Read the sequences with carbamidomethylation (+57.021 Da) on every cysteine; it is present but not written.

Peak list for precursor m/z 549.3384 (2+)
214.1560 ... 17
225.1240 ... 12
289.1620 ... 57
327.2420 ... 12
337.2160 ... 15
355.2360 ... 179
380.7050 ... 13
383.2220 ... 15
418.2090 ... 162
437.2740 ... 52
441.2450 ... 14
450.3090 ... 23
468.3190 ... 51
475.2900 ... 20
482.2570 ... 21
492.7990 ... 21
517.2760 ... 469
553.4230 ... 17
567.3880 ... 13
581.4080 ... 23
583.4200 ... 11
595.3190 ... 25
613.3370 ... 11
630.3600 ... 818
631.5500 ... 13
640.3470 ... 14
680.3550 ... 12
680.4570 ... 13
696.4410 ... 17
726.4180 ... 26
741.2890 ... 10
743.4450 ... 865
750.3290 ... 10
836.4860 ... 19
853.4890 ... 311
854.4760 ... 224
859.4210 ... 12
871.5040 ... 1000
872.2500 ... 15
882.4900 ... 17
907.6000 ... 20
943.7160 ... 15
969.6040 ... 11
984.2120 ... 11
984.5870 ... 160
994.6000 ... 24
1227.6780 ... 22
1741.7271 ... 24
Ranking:
1. LLQLLVENR (0.99)
Modifications: none; Formula: C49H88N14O14; Theoretical neutral mass: 1096.6604 Da; Precursor mass error: +1.6 ppm; Matched intensity: 89%; Backbone bonds with an ion: 7 of 8; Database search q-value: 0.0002; Measured neutral mass: 1096.662 Da; Order not fixed by the main ion series: N8-R9
Peak labels:
289.1620  y2
327.2420  a3
355.2360  b3
418.2090  y3
450.3090  b4-H2O
468.3190  b4
492.7990  y8++
517.2760  y4
581.4080  b5
613.3370  y5-NH3
630.3600  y5
726.4180  y6-NH3
743.4450  y6
853.4890  y7-H2O
854.4760  y7-NH3
871.5040  y7
984.5870  y8

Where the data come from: Source species: Phytophthora nicotianae. Experimental condition: material: zoospore flagella membrane fraction; time: zoospore stage; medium: V8 liquid medium, then 2% water agar for 7 days, zoospores released in water; extract: membrane-enriched (Mem-PER), SDS-PAGE gel band in-gel tryptic digest. The peptides come from proteins digested with trypsin. What were the spectra measured on? timsTOF Pro.